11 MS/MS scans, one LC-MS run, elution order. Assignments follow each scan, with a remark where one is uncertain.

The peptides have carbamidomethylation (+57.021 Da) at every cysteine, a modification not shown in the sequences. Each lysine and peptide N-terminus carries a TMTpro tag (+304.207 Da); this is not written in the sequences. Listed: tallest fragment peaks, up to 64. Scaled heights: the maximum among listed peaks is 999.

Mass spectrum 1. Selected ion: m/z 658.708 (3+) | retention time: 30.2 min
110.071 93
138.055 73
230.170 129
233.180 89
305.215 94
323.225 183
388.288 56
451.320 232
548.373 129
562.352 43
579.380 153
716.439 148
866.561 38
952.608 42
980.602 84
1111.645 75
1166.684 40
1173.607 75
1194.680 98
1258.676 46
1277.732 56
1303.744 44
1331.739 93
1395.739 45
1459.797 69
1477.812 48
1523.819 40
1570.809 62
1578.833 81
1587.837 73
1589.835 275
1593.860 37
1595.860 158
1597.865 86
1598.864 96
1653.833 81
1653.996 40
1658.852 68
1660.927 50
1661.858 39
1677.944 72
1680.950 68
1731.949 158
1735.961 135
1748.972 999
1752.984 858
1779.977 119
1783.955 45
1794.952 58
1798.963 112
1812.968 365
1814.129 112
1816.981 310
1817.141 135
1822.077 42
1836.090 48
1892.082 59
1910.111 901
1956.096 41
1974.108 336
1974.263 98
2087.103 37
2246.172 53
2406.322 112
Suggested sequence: KENMM[+15.9949]HQK
Posterior probability: 80%
Close rivals: KENM[+15.9949]MHQK (10%)
Positional isomers that this scan does not fully resolve.
Assignments (first sequence): immonium H = 110.071, whole tag = 305.215, y(1) = 451.320, y(2)-NH3 = 562.352, y(2) = 579.380, y(3) = 716.439, b(2) = 866.561, a(3) = 952.608, b(3) = 980.602, b(4) = 1111.645, y(7)-CH4SO = 1173.607, b(5)-CH4SO = 1194.680, b(5) = 1258.676, b(6)-CH4SO = 1331.739, b(6) = 1395.739, b(7)-CH4SO = 1459.797, prec = 1974.108

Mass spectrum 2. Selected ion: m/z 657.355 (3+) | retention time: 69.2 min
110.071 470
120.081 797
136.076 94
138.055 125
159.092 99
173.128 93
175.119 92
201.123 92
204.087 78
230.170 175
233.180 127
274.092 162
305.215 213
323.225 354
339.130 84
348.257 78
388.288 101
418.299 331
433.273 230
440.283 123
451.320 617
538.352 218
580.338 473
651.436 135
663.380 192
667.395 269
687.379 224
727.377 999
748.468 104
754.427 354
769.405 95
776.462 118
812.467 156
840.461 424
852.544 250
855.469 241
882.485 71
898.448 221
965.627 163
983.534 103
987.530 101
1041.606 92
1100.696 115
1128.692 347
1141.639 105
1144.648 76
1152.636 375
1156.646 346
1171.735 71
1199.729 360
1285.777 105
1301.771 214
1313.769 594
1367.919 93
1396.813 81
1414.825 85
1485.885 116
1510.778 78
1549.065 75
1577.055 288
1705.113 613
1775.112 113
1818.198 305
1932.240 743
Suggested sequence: QFM[+15.9949]IFTQSSEK
Posterior probability: 98%
Bonds covered: 9 of 10
Organism: Rattus norvegicus
Residues the ladder does not order: S9-E10
Assignments: immonium F = 120.081, whole tag = 305.215, b(1) = 433.273, y(1) = 451.320, b(2) = 580.338, b(3)-CH4SO = 663.380, y(3) = 667.395, b(3) = 727.377, y(4) = 754.427, y(10)++ = 769.405, b(4)-CH4SO = 776.462, a(4) = 812.467, b(4) = 840.461, y(5) = 882.485, y(6) = 983.534, b(5) = 987.530, b(7)-CH4SO = 1152.636

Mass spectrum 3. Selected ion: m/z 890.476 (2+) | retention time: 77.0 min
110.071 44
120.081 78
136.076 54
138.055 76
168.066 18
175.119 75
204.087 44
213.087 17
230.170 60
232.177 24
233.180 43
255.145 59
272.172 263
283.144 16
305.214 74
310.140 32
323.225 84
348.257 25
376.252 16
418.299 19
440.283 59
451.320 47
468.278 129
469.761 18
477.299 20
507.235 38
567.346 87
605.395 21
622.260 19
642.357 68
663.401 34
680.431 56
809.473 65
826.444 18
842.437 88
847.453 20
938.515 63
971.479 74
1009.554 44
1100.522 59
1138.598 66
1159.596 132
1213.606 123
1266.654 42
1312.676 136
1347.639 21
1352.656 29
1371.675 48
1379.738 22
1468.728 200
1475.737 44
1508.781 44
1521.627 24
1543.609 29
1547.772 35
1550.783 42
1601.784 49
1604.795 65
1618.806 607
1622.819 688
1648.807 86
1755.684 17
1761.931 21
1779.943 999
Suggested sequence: YVLEEAEQLEPR
Posterior probability: 99%
Bonds covered: 11 of 11
Organism: Rattus norvegicus
Residues the ladder does not order: none
Assignments: immonium Y = 136.076, y(1) = 175.119, y(2)-NH3 = 255.145, y(2) = 272.172, whole tag = 305.214, a(1) = 440.283, b(1) = 468.278, b(2) = 567.346, y(5) = 642.357, b(3) = 680.431, b(4) = 809.473, y(7) = 842.437, b(5) = 938.515, y(8) = 971.479, b(6) = 1009.554, y(9) = 1100.522, b(7) = 1138.598, y(10) = 1213.606, b(8) = 1266.654, y(11) = 1312.676, b(9) = 1379.738, b(10) = 1508.781, prec = 1779.943

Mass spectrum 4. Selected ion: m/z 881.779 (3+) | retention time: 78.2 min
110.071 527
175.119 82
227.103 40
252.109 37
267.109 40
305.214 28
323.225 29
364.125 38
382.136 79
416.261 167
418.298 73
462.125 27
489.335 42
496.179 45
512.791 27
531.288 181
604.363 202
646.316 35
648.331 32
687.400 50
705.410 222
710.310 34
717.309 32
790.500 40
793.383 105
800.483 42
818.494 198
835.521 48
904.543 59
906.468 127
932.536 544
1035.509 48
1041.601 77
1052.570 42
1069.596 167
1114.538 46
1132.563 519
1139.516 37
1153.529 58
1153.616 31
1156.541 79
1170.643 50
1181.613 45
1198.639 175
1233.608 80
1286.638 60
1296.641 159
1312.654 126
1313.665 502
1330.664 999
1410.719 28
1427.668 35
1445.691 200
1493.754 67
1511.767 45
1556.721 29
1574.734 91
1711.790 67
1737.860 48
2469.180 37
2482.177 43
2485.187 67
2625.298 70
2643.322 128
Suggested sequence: LADTLNHEDPTPEIFDDIQR
Posterior probability: 99%
Bonds covered: 18 of 19
Residues the ladder does not order: I18-Q19
Assignments: immonium H = 110.071, y(1) = 175.119, internal-PE = 227.103, internal-NH = 252.109, internal-HE = 267.109, whole tag = 305.214, internal-HED-H2O = 364.125, internal-HED = 382.136, y(3) = 416.261, b(1) = 418.298, b(2) = 489.335, internal-NHED = 496.179, y(4) = 531.288, b(3) = 604.363, y(5) = 646.316, b(9)-H2O++ = 648.331, b(4)-H2O = 687.400, b(4) = 705.410, internal-PEIFDD = 717.309, a(5) = 790.500, y(6) = 793.383, b(5)-H2O = 800.483, b(5) = 818.494, a(6) = 904.543, y(7) = 906.468, b(6) = 932.536, y(8) = 1035.509, a(7) = 1041.601, b(7)-NH3 = 1052.570, b(7) = 1069.596, b(17)++ = 1114.538, y(9) = 1132.563, a(8) = 1170.643, b(8)-NH3 = 1181.613, b(8) = 1198.639, y(10) = 1233.608, b(9)-NH3 = 1296.641, y(11)-H2O = 1312.654, b(9) = 1313.665, y(11) = 1330.664, b(10) = 1410.719, y(12)-H2O = 1427.668, y(12) = 1445.691, b(11)-H2O = 1493.754, b(11) = 1511.767, y(13)-H2O = 1556.721, y(13) = 1574.734, y(14) = 1711.790, b(13) = 1737.860, prec = 2643.322

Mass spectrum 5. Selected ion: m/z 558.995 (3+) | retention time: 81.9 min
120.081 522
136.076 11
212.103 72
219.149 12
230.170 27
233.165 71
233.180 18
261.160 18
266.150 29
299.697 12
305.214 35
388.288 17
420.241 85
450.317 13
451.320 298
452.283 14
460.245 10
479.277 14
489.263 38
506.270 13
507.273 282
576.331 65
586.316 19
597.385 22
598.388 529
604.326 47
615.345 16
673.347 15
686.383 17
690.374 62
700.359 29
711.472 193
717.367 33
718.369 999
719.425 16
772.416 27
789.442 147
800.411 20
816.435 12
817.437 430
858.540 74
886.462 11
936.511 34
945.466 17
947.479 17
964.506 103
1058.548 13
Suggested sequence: DSPNVFLFK
Posterior probability: 99%
Bonds covered: 8 of 8
Organism: Rattus norvegicus
Residues the ladder does not order: none
Assignments: immonium F = 120.081, internal-PN = 212.103, internal-FL-CO = 233.165, internal-FL = 261.160, y(2)++ = 299.697, whole tag = 305.214, b(1) = 420.241, y(1) = 451.320, a(2) = 479.277, b(2)-H2O = 489.263, b(2) = 507.273, a(3) = 576.331, b(3)-H2O = 586.316, y(2) = 598.388, b(3) = 604.326, a(4) = 690.374, b(4)-H2O = 700.359, y(3) = 711.472, b(4) = 718.369, a(5) = 789.442, b(5)-NH3 = 800.411, b(5) = 817.437, y(4) = 858.540, a(6) = 936.511, b(6)-NH3 = 947.479, b(6) = 964.506

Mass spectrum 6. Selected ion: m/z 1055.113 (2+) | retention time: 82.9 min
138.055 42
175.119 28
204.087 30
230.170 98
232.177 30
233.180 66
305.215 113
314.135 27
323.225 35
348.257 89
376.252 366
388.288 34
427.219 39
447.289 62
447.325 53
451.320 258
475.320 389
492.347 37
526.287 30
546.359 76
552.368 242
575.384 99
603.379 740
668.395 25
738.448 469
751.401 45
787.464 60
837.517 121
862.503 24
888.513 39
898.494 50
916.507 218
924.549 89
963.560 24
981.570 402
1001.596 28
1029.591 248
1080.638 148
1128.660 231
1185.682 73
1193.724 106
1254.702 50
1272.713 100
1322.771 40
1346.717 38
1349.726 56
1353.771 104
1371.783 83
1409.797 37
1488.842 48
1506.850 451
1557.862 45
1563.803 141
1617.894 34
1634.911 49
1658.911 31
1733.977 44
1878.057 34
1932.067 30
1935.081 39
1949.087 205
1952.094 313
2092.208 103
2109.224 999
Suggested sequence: AVQPSELVGSVWTK
Posterior probability: 99%
Bonds covered: 13 of 13
Organism: Rattus norvegicus
Residues the ladder does not order: none
Assignments: whole tag = 305.215, internal-PSE = 314.135, a(1) = 348.257, b(1) = 376.252, internal-PSEL = 427.219, a(2) = 447.325, y(1) = 451.320, b(2) = 475.320, internal-PSELV = 526.287, y(2) = 552.368, a(3) = 575.384, b(3) = 603.379, y(3) = 738.448, b(5) = 787.464, y(4) = 837.517, a(6) = 888.513, b(6)-H2O = 898.494, b(6) = 916.507, y(5) = 924.549, y(6)-H2O = 963.560, y(6) = 981.570, a(7) = 1001.596, b(7) = 1029.591, y(7) = 1080.638, b(8) = 1128.660, b(9) = 1185.682, y(8) = 1193.724, b(10)-H2O = 1254.702, b(10) = 1272.713, y(9) = 1322.771, b(11)-H2O = 1353.771, b(11) = 1371.783, y(10) = 1409.797, y(11)-H2O = 1488.842, y(11) = 1506.850, b(12) = 1557.862, y(12)-NH3 = 1617.894, y(12) = 1634.911, b(13) = 1658.911, y(13) = 1733.977, prec = 2109.224

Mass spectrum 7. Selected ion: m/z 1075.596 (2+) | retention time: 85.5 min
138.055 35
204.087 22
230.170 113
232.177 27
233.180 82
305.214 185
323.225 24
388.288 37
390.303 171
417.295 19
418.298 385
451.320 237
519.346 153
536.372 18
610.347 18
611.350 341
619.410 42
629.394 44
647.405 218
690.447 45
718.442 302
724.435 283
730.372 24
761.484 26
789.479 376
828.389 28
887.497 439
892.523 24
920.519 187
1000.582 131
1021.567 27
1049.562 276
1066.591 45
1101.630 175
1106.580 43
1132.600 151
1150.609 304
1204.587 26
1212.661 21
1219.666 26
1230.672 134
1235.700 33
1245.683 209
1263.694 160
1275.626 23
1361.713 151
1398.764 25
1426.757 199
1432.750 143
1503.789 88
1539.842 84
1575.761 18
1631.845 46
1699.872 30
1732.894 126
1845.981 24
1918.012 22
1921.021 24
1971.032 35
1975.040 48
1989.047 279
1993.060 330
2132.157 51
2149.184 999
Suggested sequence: ITQAAMETIYLCK
Posterior probability: 99%
Bonds covered: 12 of 12
Organism: Rattus norvegicus
Residues the ladder does not order: none
Assignments: whole tag = 305.214, a(1) = 390.303, b(1) = 418.298, y(1) = 451.320, b(2) = 519.346, y(2) = 611.350, a(3) = 619.410, b(3)-H2O = 629.394, b(3) = 647.405, a(4) = 690.447, b(4) = 718.442, y(3) = 724.435, a(5) = 761.484, b(5) = 789.479, y(4) = 887.497, a(6) = 892.523, b(6) = 920.519, y(5) = 1000.582, a(7) = 1021.567, b(7) = 1049.562, prec-H2O++ = 1066.591, y(6) = 1101.630, b(8)-H2O = 1132.600, b(8) = 1150.609, y(7)-H2O = 1212.661, y(7) = 1230.672, a(9) = 1235.700, b(9)-H2O = 1245.683, b(9) = 1263.694, y(8) = 1361.713, a(10) = 1398.764, b(10) = 1426.757, y(9) = 1432.750, y(10) = 1503.789, b(11) = 1539.842, y(11) = 1631.845, b(12) = 1699.872, y(12) = 1732.894

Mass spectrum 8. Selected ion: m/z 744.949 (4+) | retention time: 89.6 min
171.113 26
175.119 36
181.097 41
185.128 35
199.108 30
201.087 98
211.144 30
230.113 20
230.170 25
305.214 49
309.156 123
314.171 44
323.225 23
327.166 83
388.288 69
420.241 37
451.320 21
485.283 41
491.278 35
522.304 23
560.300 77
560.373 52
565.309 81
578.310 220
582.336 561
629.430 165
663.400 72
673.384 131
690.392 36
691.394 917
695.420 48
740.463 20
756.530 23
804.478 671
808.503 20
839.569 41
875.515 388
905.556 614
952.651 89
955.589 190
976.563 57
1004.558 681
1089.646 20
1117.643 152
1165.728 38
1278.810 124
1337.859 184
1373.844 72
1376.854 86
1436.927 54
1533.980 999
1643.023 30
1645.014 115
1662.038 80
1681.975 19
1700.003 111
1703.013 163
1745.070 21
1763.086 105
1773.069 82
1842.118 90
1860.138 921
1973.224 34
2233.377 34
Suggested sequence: DASILAEIPTQPVKPLIPPVNR
Posterior probability: 99%
Bonds covered: 19 of 21
Organism: Rattus norvegicus
Residues the ladder does not order: P19-N21
Assignments: internal-PT-CO = 171.113, y(1) = 175.119, internal-PT-H2O = 181.097, internal-LA = 185.128, internal-PT = 199.108, internal-AE = 201.087, internal-IP = 211.144, internal-TQ = 230.113, whole tag = 305.214, internal-PTQ-H2O = 309.156, internal-LAE = 314.171, internal-PTQ = 327.166, b(1) = 420.241, y(4) = 485.283, b(2) = 491.278, b(3)-H2O = 560.300, y(5)-NH3 = 565.309, b(3) = 578.310, y(5) = 582.336, internal-PVK = 629.430, a(4) = 663.400, b(4)-H2O = 673.384, b(4) = 691.394, y(6) = 695.420, internal-KPLI = 756.530, b(5) = 804.478, y(7) = 808.503, internal-PVKPL = 839.569, b(6) = 875.515, y(8) = 905.556, internal-PVKPLI = 952.651, internal-PTQPVK = 955.589, a(7) = 976.563, b(7) = 1004.558, a(8) = 1089.646, b(8) = 1117.643, y(9) = 1337.859, y(10) = 1436.927, y(11) = 1533.980, y(12)-NH3 = 1645.014, y(12) = 1662.038, y(13)-H2O = 1745.070, y(13) = 1763.086, y(14)-H2O = 1842.118, y(14) = 1860.138, y(15) = 1973.224

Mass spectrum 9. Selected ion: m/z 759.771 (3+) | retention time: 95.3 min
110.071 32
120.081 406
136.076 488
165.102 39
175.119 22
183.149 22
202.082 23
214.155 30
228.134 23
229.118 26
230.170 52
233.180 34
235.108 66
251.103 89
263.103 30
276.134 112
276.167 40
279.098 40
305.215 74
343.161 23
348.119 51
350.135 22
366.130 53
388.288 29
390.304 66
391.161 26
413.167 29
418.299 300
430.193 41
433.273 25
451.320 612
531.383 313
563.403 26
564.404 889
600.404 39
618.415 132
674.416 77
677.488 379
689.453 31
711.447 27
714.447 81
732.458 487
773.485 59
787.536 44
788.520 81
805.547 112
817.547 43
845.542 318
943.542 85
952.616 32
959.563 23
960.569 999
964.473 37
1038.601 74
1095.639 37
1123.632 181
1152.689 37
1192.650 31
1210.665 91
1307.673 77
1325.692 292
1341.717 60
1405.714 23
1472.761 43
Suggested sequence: IISNLDYSDFQIIK
Posterior probability: 99%
Bonds covered: 13 of 13
Organism: Rattus norvegicus
Residues the ladder does not order: none
Assignments: immonium F = 120.081, immonium Y = 136.076, internal-SN = 202.082, internal-NL = 228.134, internal-LD = 229.118, internal-DF-CO = 235.108, internal-YS = 251.103, internal-DF = 263.103, internal-FQ = 276.134, internal-DY = 279.098, whole tag = 305.215, internal-NLD = 343.161, internal-DYS-H2O = 348.119, internal-SDF = 350.135, internal-DYS = 366.130, a(1) = 390.304, internal-DFQ = 391.161, b(1) = 418.299, internal-SNLD = 430.193, y(1) = 451.320, b(2) = 531.383, y(2) = 564.404, b(3)-H2O = 600.404, b(3) = 618.415, y(3) = 677.488, b(4)-H2O = 714.447, b(4) = 732.458, y(4)-H2O = 787.536, y(4)-NH3 = 788.520, y(4) = 805.547, a(5) = 817.547, b(5) = 845.542, b(6)-NH3 = 943.542, y(5) = 952.616, b(6) = 960.569, a(7) = 1095.639, b(7) = 1123.632, b(8)-H2O = 1192.650, b(8) = 1210.665, b(9)-H2O = 1307.673, b(9) = 1325.692, b(10) = 1472.761

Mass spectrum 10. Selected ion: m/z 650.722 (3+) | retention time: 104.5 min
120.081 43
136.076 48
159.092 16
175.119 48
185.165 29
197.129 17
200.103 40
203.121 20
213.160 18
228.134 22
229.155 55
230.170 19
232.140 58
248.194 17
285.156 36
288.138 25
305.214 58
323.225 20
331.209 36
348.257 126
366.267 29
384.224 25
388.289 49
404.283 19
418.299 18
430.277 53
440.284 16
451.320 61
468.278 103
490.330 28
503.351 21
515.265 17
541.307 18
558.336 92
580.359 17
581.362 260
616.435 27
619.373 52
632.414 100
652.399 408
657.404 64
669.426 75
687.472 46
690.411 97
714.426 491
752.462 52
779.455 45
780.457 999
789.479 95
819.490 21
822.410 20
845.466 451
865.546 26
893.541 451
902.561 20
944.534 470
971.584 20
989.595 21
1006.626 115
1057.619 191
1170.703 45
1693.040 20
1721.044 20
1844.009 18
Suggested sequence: YLAQIIVMGVQVVGR
Posterior probability: 99%
Bonds covered: 14 of 14
Organism: Rattus norvegicus
Residues the ladder does not order: none
Assignments: immonium Y = 136.076, y(1) = 175.119, internal-IV-CO = 185.165, internal-AQ = 200.103, internal-IV = 213.160, internal-VQ = 228.134, y(2) = 232.140, internal-GVQ = 285.156, internal-VMG = 288.138, whole tag = 305.214, y(3) = 331.209, internal-GVQV = 384.224, y(4) = 430.277, a(1) = 440.284, b(1) = 468.278, y(5)-NH3 = 541.307, y(5) = 558.336, b(2) = 581.362, b(3) = 652.399, y(6) = 657.404, y(7) = 714.426, a(4) = 752.462, b(4) = 780.457, y(8) = 845.466, a(5) = 865.546, b(5) = 893.541, y(9) = 944.534, b(6)-NH3 = 989.595, b(6) = 1006.626, y(10) = 1057.619, y(11) = 1170.703

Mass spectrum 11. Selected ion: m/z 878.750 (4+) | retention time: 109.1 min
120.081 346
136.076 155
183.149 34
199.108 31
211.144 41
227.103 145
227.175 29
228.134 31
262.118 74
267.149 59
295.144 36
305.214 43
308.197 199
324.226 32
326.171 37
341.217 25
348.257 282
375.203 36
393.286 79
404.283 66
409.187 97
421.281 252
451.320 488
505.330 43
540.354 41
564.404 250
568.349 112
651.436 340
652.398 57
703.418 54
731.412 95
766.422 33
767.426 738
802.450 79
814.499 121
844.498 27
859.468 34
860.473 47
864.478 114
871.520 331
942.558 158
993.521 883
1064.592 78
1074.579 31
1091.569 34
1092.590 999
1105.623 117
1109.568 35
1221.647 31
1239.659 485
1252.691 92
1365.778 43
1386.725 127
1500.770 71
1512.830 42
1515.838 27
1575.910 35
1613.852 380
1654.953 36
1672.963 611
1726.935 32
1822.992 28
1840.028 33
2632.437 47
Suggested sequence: VTFDPEVFFNILLPPIIFYAGYSLK
Posterior probability: 99%
Bonds covered: 23 of 24
Residues the ladder does not order: P15-I16
Assignments: immonium F = 120.081, immonium Y = 136.076, internal-LP-CO = 183.149, internal-PE-CO = 199.108, internal-LP = 211.144, internal-PE = 227.103, internal-IL = 227.175, internal-NI = 228.134, internal-FN = 262.118, internal-FF-CO = 267.149, internal-FF = 295.144, whole tag = 305.214, internal-LPP = 308.197, internal-LLP = 324.226, internal-PEV = 326.171, internal-NIL = 341.217, internal-FNI = 375.203, b(1) = 404.283, internal-FFN = 409.187, internal-LLPP = 421.281, y(1) = 451.320, b(2) = 505.330, y(2) = 564.404, internal-PPIIF = 568.349, y(3) = 651.436, b(3) = 652.398, y(10)-NH3++ = 731.412, b(4) = 767.426, y(4) = 814.499, b(5) = 864.478, y(5) = 871.520, y(6) = 942.558, b(6) = 993.521, a(7) = 1064.592, b(7)-H2O = 1074.579, b(7) = 1092.590, y(7) = 1105.623, b(8)-H2O = 1221.647, b(8) = 1239.659, y(8) = 1252.691, y(9) = 1365.778, b(9) = 1386.725, b(10) = 1500.770, y(11) = 1575.910, b(11) = 1613.852, y(12)-H2O = 1654.953, y(12) = 1672.963, b(12) = 1726.935, b(13)-NH3 = 1822.992, b(13) = 1840.028

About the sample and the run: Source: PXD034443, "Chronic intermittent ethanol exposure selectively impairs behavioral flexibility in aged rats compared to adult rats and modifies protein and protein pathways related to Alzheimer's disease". Species of origin: Rattus norvegicus. Experimental condition: material: hippocampus; time: aged (70 weeks old at start); tmt mix: ethanol gavage and water gavage rats; fraction: 12. The proteins had been digested by trypsin. The data come from Q Exactive HF.